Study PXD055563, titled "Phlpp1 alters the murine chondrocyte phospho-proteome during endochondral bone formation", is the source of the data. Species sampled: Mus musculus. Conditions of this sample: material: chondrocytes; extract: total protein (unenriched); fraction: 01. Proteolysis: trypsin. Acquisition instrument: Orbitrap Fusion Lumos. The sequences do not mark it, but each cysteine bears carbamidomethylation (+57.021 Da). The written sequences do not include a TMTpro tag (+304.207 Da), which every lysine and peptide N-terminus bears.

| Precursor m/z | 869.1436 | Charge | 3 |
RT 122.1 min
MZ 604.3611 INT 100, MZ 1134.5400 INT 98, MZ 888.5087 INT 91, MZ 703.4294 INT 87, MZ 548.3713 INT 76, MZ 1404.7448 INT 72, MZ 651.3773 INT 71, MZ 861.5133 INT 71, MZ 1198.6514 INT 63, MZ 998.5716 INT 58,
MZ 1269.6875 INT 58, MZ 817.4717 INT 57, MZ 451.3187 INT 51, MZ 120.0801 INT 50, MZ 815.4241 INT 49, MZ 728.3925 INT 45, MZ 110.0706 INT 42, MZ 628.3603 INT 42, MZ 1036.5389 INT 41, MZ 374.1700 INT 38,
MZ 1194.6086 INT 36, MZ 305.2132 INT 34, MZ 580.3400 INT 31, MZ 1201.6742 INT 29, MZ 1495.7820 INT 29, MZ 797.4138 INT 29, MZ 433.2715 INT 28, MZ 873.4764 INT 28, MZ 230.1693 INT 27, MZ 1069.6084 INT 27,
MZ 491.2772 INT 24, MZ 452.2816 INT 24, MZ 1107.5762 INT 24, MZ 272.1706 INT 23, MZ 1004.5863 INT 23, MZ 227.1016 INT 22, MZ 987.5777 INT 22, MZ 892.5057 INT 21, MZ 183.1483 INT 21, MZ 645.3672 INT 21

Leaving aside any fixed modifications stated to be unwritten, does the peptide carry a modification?
No, none to report.

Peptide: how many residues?
Its length is 23 residues.

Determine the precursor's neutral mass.
(m/z − 1.00728) × 3 = 2604.409 Da.

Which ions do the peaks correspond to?
272.1706 y(2); 305.2132 cleaved tag; 491.2772 b(2); 604.3611 b(3); 703.4294 b(4); 817.4717 b(5); 873.4764 y(9); 888.5087 b(6); 987.5777 b(7); 1036.5389 y(10); 1107.5762 y(11); 1194.6086 y(12); 1201.6742 b(9); 1404.7448 y(14)

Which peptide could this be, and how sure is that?
DALVNAVVDPLSAYSSAVASVPR (prob. 0.99)

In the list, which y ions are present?
y2, y9, y10, y11, y12 and y14.

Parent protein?
SEC24 homolog B, COPII coat complex component (Sec24b, Q80ZX0), residues 1023 to 1045.

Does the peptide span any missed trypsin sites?
Count: 0.

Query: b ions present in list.
b2, b3, b4, b5, b6, b7 and b9.